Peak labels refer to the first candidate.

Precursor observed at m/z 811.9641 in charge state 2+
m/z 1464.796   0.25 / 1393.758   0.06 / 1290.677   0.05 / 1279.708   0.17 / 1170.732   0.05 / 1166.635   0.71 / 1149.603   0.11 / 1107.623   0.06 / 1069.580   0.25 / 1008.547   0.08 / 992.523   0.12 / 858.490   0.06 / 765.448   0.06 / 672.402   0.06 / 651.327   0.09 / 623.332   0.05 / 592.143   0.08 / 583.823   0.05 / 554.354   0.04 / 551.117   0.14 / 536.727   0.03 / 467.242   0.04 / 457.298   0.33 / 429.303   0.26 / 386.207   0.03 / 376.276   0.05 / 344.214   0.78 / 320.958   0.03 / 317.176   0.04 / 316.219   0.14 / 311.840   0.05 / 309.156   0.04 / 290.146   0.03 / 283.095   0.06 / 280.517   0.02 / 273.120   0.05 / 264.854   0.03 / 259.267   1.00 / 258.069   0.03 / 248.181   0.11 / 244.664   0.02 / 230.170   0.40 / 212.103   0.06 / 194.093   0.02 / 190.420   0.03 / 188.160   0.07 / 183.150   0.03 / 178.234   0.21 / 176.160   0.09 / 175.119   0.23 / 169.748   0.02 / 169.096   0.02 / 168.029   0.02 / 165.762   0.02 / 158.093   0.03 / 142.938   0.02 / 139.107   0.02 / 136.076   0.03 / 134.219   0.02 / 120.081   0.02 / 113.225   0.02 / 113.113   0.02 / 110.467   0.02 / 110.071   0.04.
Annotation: 175.119 = y1 +R | 290.146 = y2 +D | 672.402 = y6 | 858.490 = y7 +W | 1069.580 = y9 +PN | 1166.635 = y10 +P | 583.823 = y10++ | 1279.708 = y11 +L | 344.214 = b1 +[TMT6plex]-N | 457.298 = b2 +L | 554.354 = b3 +P | 765.448 = b5 +PN | 1008.547 = b7 +WG | 1107.623 = b8 +V | 158.093 = y1-NH3 | 273.120 = y2-NH3 | 386.207 = y3-NH3 | 1149.603 = y10-NH3 | 316.219 = a1 | 429.303 = a2 | 212.103 = internal PN | 309.156 = internal PPN | 651.327 = internal PPNWGV | 230.170 = tag ion
Match: [TMT6plex]-NLPPNWGVLLDR - 99%
Modified residues: a TMT 6/10/11-plex tag on the N-terminus | Chemical formula: C72[13C]4H120N19[15N]O19 | Precursor mass error: -0.4 ppm | Matched intensity: 57% | Bonds covered: 9 of 11 | Protein match: Putative sporulation hydrolase CotR (cotR, O06996) | Residues: 232-243 | Species: Bacillus subtilis

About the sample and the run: Source organism: Bacillus subtilis PY79. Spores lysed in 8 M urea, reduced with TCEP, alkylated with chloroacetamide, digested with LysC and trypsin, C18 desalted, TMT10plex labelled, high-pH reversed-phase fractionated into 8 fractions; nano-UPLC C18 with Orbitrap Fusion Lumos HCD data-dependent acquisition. Experimental condition: strain: PY79; material: mature spores; extract: high pH reversed-phase peptide fraction; fraction: 6. Enzyme: trypsin.